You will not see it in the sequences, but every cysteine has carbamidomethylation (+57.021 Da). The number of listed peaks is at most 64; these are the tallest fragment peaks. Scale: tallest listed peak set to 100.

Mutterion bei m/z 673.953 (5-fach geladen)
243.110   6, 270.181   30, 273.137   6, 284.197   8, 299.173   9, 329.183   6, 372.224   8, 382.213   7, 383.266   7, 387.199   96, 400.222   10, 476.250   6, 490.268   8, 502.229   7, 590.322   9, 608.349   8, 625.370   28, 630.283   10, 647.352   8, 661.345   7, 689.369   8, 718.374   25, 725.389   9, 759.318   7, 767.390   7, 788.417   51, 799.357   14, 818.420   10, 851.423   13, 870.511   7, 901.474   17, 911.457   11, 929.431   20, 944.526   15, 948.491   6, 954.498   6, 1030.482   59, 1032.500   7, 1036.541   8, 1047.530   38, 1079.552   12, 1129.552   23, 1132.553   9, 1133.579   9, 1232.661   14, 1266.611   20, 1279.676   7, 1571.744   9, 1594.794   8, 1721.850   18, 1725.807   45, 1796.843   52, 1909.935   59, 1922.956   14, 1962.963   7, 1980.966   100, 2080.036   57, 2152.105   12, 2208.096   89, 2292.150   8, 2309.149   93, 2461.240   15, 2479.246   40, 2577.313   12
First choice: VAVIGQGYVGLTGAVALAHQGHHVTGIEQDPDR (prob. 99%)
Molecular formula: C147H233N45O46 | Intensity explained: 67% | Cleavages seen: 19 of 32 | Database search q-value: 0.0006 | Species: Streptomyces rimosus | Neutral mass: 3364.729 Da | Order not fixed by the main ion series: V1-V3, G5-G7, Y8-V9, G13-A14, H19-H22, G26-E28, P31-R33
Assignments:
243.110   6 [int GQG], 270.181   30 [b_3], 273.137   6 [?], 284.197   8 [int AVI], 299.173   9 [int IGQ], 329.183   6 [int GLTG], 372.224   8 [?], 382.213   7 [?], 383.266   7 [b_4], 387.199   96 [y_3], 400.222   10 [?], 476.250   6 [?], 490.268   8 [?], 502.229   7 [y_4], 590.322   9 [?], 608.349   8 [?], 625.370   28 [b_7], 630.283   10 [y_5], 647.352   8 [?], 661.345   7 [?], 689.369   8 [?], 718.374   25 [?], 725.389   9 [?], 759.318   7 [?], 767.390   7 [?], 788.417   51 [?], 799.357   14 [?], 818.420   10 [?], 851.423   13 [?], 870.511   7 [?], 901.474   17 [?], 911.457   11 [?], 929.431   20 [y_8], 944.526   15 [b_10], 948.491   6 [?], 954.498   6 [?], 1030.482   59 [y_9], 1032.500   7 [?], 1036.541   8 [?], 1047.530   38 [?], 1079.552   12 [?], 1129.552   23 [y_10], 1132.553   9 [?], 1133.579   9 [?], 1232.661   14 [?], 1266.611   20 [y_11], 1279.676   7 [?], 1571.744   9 [?], 1594.794   8 [?], 1721.850   18 [?], 1725.807   45 [y_15], 1796.843   52 [y_16], 1909.935   59 [y_17], 1922.956   14 [?], 1962.963   7 [y_18-H2O], 1980.966   100 [y_18], 2080.036   57 [y_19], 2152.105   12 [?], 2208.096   89 [y_21], 2292.150   8 [?], 2309.149   93 [y_22], 2461.240   15 [y_24-H2O], 2479.246   40 [y_24], 2577.313   12 [?]

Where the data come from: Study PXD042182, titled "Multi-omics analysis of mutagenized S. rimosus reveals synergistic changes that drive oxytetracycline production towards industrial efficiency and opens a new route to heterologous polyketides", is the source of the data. organism=Streptomyces rimosus subsp. rimosus. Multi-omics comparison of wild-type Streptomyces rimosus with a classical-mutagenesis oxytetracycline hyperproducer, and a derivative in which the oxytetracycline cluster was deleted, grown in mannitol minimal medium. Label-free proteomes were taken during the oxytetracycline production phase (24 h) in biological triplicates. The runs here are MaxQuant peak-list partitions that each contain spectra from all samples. Sample conditions: material: cells. The proteins underwent trypsin digestion. The measurements were made on Q Exactive HF. Fragment m/z values are singly charged equivalents where a charge could be assigned, and as recorded otherwise.